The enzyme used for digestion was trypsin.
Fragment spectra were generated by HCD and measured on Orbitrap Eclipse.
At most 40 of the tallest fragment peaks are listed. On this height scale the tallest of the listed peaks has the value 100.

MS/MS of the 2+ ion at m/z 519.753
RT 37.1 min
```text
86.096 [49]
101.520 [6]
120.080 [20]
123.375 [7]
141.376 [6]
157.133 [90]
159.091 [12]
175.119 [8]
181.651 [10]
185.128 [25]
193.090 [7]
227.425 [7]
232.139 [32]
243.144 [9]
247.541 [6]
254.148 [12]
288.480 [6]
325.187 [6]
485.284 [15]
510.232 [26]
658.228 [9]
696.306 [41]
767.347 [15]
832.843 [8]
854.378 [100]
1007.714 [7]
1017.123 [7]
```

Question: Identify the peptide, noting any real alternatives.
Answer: AISAWYDGR
Probability: 0.99

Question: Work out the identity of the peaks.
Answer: 175.119 is y1; 232.139 is y2; 510.232 is y4; 696.306 is y5; 767.347 is y6; 854.378 is y7; 185.128 is b2; 254.148 is b3-H2O; 325.187 is b4-H2O; 157.133 is a2; 86.096 is imm. L/I; 159.091 is imm. W